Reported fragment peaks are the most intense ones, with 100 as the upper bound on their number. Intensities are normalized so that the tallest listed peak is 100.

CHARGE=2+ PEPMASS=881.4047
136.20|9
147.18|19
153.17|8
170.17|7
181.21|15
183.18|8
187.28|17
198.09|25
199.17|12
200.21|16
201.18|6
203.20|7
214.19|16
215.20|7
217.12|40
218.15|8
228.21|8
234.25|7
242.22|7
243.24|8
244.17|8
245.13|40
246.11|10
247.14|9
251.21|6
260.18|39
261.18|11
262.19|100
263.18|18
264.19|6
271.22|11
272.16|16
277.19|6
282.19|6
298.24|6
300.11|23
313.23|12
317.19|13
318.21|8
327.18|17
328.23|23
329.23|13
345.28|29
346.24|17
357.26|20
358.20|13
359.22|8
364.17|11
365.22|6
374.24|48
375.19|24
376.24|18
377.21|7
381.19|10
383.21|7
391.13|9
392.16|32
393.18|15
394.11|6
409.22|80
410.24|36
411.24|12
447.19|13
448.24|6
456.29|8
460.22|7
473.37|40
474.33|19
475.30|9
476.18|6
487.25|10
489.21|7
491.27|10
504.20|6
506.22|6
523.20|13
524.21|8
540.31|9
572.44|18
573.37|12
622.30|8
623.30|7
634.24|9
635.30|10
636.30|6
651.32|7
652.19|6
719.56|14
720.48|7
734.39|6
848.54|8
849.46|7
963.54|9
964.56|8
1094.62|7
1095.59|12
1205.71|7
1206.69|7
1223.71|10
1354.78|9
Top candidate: M[Oxidation]NFMQMDEFVVNLK
P(correct): 98%
Mods: oxidation on M1
Backbone bonds with an ion: 12 of 13
Taxon: Apis mellifera
Precursor neutral mass: 1760.795 Da
Peptide ends: one end was not made by the enzyme
Labelled peaks: 147.18 (y_1) | 260.18 (y_2) | 374.24 (y_3) | 473.37 (y_4) | 572.44 (y_5) | 719.56 (y_6) | 848.54 (y_7) | 963.54 (y_8) | 1094.62 (y_9) | 262.19 (b_2) | 409.22 (b_3) | 540.31 (b_4) | 242.22 (y_2-H2O) | 243.24 (y_2-NH3) | 357.26 (y_3-NH3) | 456.29 (y_4-NH3) | 1205.71 (y_10-NH3) | 245.13 (b_2-NH3) | 391.13 (b_3-H2O) | 392.16 (b_3-NH3) | 523.20 (b_4-NH3) | 651.32 (b_5-NH3) | 234.25 (a_2) | 381.19 (a_3) | 720.48 (y_6 M+1)

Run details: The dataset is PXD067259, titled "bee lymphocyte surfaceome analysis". Species sampled: Apis mellifera. Conditions of this sample: material: hemocytes; extract: cell-surface tryptic shaving peptides. Digested with trypsin. These are HCD spectra acquired on Orbitrap Exploris 240. MS2 resolution: low (0.5 m/z tolerance).